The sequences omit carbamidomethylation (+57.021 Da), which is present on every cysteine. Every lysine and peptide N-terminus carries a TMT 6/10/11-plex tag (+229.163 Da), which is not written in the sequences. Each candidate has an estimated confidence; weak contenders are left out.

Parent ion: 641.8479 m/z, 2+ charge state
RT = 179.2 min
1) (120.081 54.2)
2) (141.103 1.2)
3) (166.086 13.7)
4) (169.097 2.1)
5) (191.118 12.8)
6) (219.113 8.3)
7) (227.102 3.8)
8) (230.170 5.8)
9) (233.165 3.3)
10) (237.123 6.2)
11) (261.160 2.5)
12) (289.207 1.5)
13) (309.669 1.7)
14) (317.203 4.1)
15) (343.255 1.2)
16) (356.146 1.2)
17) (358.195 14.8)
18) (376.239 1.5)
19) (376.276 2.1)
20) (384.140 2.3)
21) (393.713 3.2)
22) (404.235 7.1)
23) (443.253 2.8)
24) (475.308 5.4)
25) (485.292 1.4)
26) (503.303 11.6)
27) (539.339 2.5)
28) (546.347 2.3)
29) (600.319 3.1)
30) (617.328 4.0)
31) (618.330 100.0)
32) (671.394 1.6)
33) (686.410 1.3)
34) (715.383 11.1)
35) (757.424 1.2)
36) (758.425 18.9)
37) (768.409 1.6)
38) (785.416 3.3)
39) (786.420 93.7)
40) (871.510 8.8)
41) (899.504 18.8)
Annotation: {"166.086": "y1", "237.123": "y2", "317.203": "b1", "404.235": "b2", "503.303": "b3", "618.330": "b4", "715.383": "b5", "786.420": "b6", "899.504": "b7", "219.113": "y2-H2O", "485.292": "b3-H2O", "600.319": "b4-H2O", "768.409": "b6-H2O", "289.207": "a1", "376.239": "a2", "475.308": "a3", "758.425": "a6", "871.510": "a7", "141.103": "int PA-CO", "169.097": "int PA", "233.165": "int IF-CO", "261.160": "int IF", "120.081": "imm(F)", "230.170": "tag ion"}
Interpretation: SSVDPAIFAF
Assignment confidence: secure, 99%
Modifications: only the fixed ones | Formula: C58[13C]4H92N11[15N]O17 | Calculated mass: 1281.6808 Da | Matched intensity: 86% | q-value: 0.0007 | Protein: von Willebrand factor A domain-containing protein 5A (VWA5A, O00534) | Position in protein: 777-786 | Residues whose order the peaks leave open: none

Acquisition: The sample was taken from Homo sapiens. Sample details: material: lung tissue; clinical group: never-smoker lung adenocarcinoma without EGFR or ALK alteration; extract: tryptic peptides, high-pH reversed-phase fraction, global proteome; fraction: 20. The digesting enzyme was trypsin. Data were collected with HCD fragmentation on Q Exactive.